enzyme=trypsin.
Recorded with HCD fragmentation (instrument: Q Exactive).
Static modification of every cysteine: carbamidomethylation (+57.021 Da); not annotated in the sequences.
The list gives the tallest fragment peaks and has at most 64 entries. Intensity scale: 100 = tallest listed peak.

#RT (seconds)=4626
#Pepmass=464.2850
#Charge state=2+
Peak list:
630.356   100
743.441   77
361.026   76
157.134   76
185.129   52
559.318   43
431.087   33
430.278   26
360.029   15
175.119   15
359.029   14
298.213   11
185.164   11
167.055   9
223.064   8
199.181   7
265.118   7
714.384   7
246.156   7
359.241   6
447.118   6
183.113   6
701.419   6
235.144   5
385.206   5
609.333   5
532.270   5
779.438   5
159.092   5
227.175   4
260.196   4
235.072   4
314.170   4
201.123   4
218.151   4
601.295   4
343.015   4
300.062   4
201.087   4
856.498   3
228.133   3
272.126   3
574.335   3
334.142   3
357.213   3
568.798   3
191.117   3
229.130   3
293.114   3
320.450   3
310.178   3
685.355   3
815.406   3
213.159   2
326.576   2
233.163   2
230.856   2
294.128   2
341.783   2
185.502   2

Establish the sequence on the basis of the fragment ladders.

Since the precursor at m/z 464.2850 has charge 2+, its neutral mass is 926.555 Da.

y series | from C-terminus | start H2O + H+ (19.018):
y1 175.119: +156.101 = R
y2 246.156: +71.037 = A
y3 359.241: +113.085 = L/I
y4 430.278: +71.037 = A
y5 559.318: +129.040 = E
y6 630.356: +71.038 = A
y7 743.441: +113.085 = L/I
Gap between the last y ion and the whole peptide (MH+): 184.12 = possibly A + L/I

b fragments, read from the N-terminus, starting with one proton (1.007):
b2 185.129: +184.122 = possibly A + L/I
b3 298.213: +113.084 = L/I

From these steps alone: <gap 184.122>LAEALAR. I and L are not distinguished.

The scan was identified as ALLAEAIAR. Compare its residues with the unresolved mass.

- AL: calculated 184.121, observed 184.122
Calculated mass 926.555 Da; observed 926.555 Da.

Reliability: 0.99
Labelled peaks: 157.13 -> a2, 175.12 -> y1, 185.13 -> b2, 199.18 -> internal LL-CO, 201.09 -> internal AE, 227.18 -> internal LL, 229.13 -> y2-NH3, 246.16 -> y2, 272.13 -> internal AEA, 298.21 -> b3, 314.17 -> internal LAE, 359.24 -> y3, 385.21 -> internal LAEA, 430.28 -> y4, 559.32 -> y5, 630.36 -> y6, 743.44 -> y7